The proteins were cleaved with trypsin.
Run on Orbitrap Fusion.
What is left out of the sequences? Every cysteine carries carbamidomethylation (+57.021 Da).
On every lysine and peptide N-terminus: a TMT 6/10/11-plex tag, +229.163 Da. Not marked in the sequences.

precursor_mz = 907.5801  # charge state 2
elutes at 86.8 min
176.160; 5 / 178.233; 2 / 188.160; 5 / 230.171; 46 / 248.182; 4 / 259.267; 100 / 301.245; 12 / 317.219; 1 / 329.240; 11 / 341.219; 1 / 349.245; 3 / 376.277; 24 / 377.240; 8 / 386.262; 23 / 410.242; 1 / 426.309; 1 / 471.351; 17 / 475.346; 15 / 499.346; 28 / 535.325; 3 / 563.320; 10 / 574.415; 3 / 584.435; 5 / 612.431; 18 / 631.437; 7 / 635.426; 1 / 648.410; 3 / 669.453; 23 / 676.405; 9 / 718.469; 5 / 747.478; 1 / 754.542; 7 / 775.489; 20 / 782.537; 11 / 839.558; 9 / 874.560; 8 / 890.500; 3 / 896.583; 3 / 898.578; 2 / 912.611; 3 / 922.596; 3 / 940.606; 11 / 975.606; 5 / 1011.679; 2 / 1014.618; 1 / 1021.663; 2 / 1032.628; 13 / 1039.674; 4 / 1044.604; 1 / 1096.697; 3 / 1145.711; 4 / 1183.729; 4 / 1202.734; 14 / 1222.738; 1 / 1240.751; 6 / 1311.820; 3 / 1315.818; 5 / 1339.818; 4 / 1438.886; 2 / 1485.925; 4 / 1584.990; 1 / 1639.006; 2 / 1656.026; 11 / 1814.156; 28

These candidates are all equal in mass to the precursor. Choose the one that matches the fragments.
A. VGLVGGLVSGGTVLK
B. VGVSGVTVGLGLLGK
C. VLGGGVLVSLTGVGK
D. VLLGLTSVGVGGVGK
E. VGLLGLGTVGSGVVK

Pick E, VGLLGLGTVGSGVVK.

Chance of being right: 99%
Peak annotations:
* 230.171 = cleaved tag
* 1814.156 = precursor
* 499.346 = b3
* 376.277 = y1
* 669.453 = b5
* 386.262 = b2
* 775.489 = y6
* 612.431 = b4
* 471.351 = a3
* 475.346 = y2
* 1202.734 = y11
* 1032.628 = y9
* 301.245 = a1
* 329.240 = b1
* 940.606 = b8
* 782.537 = b6
* 839.558 = b7
* 874.560 = y7
* 754.542 = a6
* 631.437 = y4
* 1240.751 = b12
* 1315.818 = y12
* 718.469 = y5
* 584.435 = a4
* 975.606 = y8
* 1339.818 = b13
* 1039.674 = b9
* 1485.925 = y14
* 1183.729 = b11
* 1145.711 = y10
* 912.611 = a8
* 1096.697 = b10
* 574.415 = y3
* 922.596 = b8-H2O
* 1311.820 = a13
* 1021.663 = b9-H2O
* 898.578 = precursor-H2O++
* 1011.679 = a9
* 1438.886 = b14
* 341.219 = GLLG internal
* 1222.738 = b12-H2O
* 1014.618 = y9-H2O